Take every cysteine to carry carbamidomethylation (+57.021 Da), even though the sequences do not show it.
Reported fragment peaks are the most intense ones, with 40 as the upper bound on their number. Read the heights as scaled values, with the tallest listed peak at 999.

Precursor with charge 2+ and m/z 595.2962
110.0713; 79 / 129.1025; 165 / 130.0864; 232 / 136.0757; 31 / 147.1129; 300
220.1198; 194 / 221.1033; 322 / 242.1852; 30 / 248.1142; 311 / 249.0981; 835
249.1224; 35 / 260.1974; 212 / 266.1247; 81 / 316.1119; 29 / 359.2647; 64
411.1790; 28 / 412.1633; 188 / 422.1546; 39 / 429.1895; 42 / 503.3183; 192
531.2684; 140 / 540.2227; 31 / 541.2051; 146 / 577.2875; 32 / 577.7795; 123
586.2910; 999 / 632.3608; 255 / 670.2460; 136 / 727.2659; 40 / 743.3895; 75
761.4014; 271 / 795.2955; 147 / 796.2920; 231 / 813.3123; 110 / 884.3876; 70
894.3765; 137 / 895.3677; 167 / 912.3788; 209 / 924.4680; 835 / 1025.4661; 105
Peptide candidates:
* QHYEEGSVIK 99%
Theoretical neutral mass: 1188.5775 Da
Precursor error: +0.3 ppm
Share of listed intensity explained: 81%
Organism: Homo sapiens
Observed mass: 1188.578 Da
Residues the ladder does not order: G6-S7
Fragment ions: {"586.2910": "prec-H2O++", "249.0981": "b2-NH3", "924.4680": "y8", "248.1142": "b2-H2O", "147.1129": "y1", "761.4014": "y7", "632.3608": "y6", "130.0864": "y1-NH3", "260.1974": "y2", "912.3788": "b8-H2O", "503.3183": "y5", "412.1633": "b3-NH3", "129.1025": "y1-H2O", "541.2051": "b4-NH3", "531.2684": "y9++", "670.2460": "b5-NH3", "813.3123": "b7-H2O", "1025.4661": "b9-H2O", "266.1247": "b2", "110.0713": "Imm-H", "743.3895": "y7-H2O", "359.2647": "y3", "429.1895": "b3", "727.2659": "b6-NH3", "422.1546": "int(YEE)", "540.2227": "b4-H2O", "136.0757": "Imm-Y", "242.1852": "y2-H2O", "316.1119": "int(EEG)", "411.1790": "b3-H2O"}

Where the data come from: Sample species: Homo sapiens. Ion dissociation was performed by HCD.